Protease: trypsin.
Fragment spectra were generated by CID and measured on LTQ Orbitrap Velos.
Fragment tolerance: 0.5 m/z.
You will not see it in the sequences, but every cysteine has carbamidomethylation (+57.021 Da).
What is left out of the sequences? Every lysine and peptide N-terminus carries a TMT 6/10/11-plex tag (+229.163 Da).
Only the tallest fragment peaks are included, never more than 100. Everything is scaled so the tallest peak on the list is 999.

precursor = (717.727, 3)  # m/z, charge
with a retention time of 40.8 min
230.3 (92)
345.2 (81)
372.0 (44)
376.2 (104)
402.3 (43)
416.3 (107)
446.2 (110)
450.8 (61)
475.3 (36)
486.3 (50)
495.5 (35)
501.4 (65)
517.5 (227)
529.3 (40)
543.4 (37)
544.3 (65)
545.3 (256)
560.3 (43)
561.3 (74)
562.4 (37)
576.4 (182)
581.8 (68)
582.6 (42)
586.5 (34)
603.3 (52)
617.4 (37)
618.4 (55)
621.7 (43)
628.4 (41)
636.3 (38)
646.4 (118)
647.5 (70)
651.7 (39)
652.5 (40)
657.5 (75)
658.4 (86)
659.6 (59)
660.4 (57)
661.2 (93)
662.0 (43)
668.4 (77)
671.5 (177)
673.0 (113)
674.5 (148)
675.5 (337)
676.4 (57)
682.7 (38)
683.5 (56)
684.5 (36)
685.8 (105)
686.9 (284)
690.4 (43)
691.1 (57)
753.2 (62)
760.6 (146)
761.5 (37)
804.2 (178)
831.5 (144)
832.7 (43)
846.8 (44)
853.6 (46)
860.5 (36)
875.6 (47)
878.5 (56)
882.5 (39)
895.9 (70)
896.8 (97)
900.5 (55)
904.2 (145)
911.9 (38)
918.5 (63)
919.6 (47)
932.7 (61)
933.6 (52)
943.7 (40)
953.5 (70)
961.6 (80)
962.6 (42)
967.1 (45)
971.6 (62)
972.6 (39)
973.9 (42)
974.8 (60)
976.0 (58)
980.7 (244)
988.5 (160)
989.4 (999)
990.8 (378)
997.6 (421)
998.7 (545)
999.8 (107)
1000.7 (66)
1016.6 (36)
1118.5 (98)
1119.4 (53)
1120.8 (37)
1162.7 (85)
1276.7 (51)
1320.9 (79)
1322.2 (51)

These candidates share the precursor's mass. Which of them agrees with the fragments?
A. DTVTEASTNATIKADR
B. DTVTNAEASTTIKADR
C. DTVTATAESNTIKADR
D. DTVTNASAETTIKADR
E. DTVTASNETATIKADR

Select D (DTVTNASAETTIKADR).

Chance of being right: 99%
Assignments:
345.2 b1
416.3 y5++ or b6++
446.2 b2
517.5 y7++
545.3 b3
581.8 y8++
617.4 y9++
646.4 b4
661.2 y10++ or b11++
804.2 y13++
831.5 y5
832.7 y5 isotope
853.6 y14++
900.5 b7-H2O
904.2 y15++
918.5 b7
919.6 b7 isotope
932.7 y6
989.4 b15++ or b8
1016.6 y7-NH3
1118.5 b9
1119.4 b9 isotope
1162.7 y8